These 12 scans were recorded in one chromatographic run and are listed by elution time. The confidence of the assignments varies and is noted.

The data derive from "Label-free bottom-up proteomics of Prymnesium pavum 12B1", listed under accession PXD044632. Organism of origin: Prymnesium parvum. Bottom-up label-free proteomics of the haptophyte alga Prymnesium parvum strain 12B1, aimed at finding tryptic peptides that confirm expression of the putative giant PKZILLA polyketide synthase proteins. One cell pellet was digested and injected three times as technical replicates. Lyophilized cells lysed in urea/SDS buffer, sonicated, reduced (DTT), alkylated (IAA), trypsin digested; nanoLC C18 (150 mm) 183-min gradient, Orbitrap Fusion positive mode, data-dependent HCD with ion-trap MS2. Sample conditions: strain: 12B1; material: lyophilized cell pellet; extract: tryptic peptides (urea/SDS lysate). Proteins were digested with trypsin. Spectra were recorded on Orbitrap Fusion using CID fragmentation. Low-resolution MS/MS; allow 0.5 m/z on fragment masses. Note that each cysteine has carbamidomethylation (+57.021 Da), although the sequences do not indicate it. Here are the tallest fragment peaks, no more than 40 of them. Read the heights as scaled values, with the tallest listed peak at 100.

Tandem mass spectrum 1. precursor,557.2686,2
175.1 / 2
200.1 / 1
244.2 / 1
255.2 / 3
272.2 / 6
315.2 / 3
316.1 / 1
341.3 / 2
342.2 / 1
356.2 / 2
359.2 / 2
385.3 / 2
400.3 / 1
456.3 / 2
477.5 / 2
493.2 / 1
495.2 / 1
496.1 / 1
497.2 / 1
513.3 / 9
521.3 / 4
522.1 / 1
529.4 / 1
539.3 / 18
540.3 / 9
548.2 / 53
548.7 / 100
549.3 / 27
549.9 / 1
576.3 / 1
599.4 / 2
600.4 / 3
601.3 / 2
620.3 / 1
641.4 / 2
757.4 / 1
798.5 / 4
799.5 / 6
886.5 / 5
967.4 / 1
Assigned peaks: 521.3 -> y4; 886.5 -> y7; 548.7 -> p-18^2; 522.1 -> y4 13C
Assignment: QVEHVMNEK
Estimated confidence: highly likely, 95%
PTMs: none | Bonds covered: 2 of 8

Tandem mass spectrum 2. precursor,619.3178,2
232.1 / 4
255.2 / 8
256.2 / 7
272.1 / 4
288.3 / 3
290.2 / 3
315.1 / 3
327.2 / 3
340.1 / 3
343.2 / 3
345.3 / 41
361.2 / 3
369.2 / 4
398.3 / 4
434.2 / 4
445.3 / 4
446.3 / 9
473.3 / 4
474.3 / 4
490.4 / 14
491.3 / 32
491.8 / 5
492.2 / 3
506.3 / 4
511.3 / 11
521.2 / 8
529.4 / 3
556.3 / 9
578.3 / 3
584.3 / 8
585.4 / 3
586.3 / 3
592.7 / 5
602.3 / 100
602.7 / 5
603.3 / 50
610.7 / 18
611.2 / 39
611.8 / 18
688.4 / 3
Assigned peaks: nothing assigned
Assignment: not identified

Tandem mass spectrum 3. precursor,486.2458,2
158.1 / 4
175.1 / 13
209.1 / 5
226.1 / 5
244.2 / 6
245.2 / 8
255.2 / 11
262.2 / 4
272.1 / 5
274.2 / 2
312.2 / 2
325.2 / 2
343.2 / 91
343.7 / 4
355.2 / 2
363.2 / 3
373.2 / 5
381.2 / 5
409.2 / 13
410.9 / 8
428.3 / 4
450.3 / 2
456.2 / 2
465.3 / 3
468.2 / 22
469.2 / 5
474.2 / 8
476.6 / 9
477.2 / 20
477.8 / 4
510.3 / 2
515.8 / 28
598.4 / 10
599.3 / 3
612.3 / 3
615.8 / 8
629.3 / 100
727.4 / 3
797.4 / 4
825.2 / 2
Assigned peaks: 175.1 -> y1; 343.2 -> y3; 272.1 -> b2; 629.3 -> b5; 158.1 -> y1-17; 325.2 -> y3-18; 255.2 -> b2-17; 612.3 -> b5-17; 244.2 -> a2; 373.2 -> a3; 477.2 -> p-18^2
Assignment: RDELDPAR
Estimated confidence: about even, 45%

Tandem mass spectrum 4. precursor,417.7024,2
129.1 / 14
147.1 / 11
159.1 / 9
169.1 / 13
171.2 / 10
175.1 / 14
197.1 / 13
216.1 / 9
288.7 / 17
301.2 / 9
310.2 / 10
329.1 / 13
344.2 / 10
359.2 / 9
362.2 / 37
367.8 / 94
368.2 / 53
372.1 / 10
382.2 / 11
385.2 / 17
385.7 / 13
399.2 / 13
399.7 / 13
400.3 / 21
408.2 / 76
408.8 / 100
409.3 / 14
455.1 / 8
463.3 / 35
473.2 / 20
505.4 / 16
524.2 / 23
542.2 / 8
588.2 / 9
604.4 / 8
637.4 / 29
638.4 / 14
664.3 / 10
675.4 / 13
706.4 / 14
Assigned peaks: 147.1 -> y1; 664.3 -> y5; 368.2 -> y6^2; 171.2 -> b2; 129.1 -> y1-18; 542.2 -> b5-18; 408.8 -> p-18^2
Assignment: VAEEMQK
Estimated confidence: less likely, 25%

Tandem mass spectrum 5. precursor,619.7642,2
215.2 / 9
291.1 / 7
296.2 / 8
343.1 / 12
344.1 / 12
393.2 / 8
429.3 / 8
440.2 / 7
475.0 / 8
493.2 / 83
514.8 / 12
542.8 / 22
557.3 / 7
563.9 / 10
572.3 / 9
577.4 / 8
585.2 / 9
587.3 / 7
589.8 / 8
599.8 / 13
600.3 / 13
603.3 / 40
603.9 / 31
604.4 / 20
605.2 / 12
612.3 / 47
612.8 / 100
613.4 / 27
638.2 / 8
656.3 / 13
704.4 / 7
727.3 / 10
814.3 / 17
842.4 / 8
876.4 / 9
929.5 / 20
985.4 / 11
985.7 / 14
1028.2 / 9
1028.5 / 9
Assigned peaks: nothing assigned
Assignment: unknown

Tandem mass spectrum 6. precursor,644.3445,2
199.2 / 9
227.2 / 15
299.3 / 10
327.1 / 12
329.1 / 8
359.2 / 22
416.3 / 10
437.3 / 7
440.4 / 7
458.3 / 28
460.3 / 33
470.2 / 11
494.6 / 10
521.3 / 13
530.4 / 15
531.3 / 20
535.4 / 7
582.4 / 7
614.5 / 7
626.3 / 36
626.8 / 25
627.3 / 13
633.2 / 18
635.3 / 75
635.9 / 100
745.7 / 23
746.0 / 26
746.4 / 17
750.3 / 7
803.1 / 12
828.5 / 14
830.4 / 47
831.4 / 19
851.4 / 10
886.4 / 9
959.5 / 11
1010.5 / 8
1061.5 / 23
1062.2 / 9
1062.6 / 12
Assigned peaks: 359.2 -> y3; 460.3 -> y4; 830.4 -> y8; 1061.5 -> y11; 531.3 -> y11^2; 227.2 -> b2; 458.3 -> b5; 828.5 -> b9; 440.4 -> b5-18; 199.2 -> a2; 635.3 -> p-18^2; 831.4 -> y8 13C
Assignment: LLSGSPSSVTPSR
Estimated confidence: more likely than not, 70%

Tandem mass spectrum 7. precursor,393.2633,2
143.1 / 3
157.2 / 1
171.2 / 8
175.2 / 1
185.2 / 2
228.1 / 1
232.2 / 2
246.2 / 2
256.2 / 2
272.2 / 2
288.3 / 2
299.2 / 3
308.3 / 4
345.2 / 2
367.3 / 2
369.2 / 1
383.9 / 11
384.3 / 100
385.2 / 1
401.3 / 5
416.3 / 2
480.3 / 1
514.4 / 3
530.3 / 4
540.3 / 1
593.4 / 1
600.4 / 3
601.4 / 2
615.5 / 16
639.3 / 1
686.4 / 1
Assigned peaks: 175.2 -> y1; 401.3 -> y3; 514.4 -> y4; 615.5 -> y5; 308.3 -> y5^2; 171.2 -> b2; 272.2 -> b3; 299.2 -> y5-18^2; 143.1 -> a2; 384.3 -> p-18^2
Assignment: VATIIIR
Estimated confidence: highly likely, 90%
PTMs: none | Bonds covered: 4 of 6

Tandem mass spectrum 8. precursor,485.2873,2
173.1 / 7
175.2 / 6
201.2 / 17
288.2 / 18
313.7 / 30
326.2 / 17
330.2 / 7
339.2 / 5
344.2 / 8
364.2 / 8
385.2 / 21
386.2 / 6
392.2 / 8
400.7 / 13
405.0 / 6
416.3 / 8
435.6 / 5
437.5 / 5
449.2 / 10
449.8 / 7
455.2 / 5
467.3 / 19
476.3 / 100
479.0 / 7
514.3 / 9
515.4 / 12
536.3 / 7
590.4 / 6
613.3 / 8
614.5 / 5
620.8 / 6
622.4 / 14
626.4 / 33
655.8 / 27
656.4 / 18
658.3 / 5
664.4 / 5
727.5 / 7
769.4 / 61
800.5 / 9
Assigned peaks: 175.2 -> y1; 288.2 -> y2; 416.3 -> y3; 626.4 -> y5; 313.7 -> y5^2; 727.5 -> y6; 364.2 -> y6^2; 344.2 -> b3; 326.2 -> b3-18; 536.3 -> b5-18; 664.4 -> b6-18; 476.3 -> p-18^2
Assignment: ELTPLQLR
Estimated confidence: more likely than not, 80%

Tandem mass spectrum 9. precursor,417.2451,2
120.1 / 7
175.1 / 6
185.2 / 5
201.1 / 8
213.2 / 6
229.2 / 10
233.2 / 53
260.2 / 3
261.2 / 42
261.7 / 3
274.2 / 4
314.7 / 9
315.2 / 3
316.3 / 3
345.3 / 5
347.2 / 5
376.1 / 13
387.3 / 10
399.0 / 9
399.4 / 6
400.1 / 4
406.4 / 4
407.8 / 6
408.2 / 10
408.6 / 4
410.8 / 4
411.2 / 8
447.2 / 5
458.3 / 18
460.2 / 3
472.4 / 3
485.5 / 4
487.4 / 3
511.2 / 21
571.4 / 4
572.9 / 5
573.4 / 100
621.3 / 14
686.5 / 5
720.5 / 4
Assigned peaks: 175.1 -> y1; 274.2 -> y2; 387.3 -> y3; 458.3 -> y4; 573.4 -> y5; 686.5 -> y6; 261.2 -> b2; 376.1 -> b3; 447.2 -> b4; 233.2 -> a2; 408.2 -> p-18^2
Assignment: FLDALVR
Estimated confidence: highly likely, 90%
PTMs: none | Bonds covered: 6 of 6

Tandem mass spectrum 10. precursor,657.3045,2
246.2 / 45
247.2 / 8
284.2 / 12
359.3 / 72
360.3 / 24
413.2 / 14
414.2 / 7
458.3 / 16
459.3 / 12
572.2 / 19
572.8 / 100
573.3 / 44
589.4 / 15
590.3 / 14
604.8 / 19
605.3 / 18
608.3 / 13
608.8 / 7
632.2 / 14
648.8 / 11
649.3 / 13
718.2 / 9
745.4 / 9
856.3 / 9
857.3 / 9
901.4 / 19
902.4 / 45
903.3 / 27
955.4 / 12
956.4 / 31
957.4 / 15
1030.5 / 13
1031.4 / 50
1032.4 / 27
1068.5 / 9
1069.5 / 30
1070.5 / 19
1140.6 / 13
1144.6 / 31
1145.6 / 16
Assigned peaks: nothing assigned
Assignment: unassigned

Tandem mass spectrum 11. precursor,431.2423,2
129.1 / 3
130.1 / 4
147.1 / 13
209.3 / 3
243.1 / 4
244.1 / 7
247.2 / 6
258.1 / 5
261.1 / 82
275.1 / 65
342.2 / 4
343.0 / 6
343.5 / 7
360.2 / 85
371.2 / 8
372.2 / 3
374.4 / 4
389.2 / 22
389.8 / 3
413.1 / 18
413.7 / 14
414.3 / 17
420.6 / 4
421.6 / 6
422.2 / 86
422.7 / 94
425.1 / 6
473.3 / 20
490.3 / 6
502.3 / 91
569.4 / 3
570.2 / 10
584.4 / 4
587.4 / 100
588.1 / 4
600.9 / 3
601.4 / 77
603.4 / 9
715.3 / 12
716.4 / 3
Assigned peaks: nothing assigned
Assignment: unassigned

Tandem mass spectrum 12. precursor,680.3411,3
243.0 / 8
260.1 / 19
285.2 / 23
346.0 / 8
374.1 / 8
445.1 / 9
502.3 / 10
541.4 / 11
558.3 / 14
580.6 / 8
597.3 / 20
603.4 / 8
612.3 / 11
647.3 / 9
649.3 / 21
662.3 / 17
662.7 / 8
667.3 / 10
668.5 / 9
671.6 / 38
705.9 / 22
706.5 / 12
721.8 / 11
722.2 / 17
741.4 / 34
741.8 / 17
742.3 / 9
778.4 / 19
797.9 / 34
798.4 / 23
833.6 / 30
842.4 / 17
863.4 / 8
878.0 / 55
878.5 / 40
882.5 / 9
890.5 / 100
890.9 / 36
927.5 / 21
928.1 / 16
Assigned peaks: 502.3 -> y4; 649.3 -> y11^2; 705.9 -> y12^2; 741.4 -> y13^2; 797.9 -> y14^2; 833.6 -> y15^2; 890.5 -> y16^2; 260.1 -> b2; 374.1 -> b3; 445.1 -> b4; 558.3 -> b5; 882.5 -> b16^2; 878.5 -> y8-18; 612.3 -> b6-17; 346.0 -> a3
Assignment: VCNALALLQCVASHPETR
Estimated confidence: highly likely, 90%
PTMs: only the fixed ones | Bonds covered: 8 of 17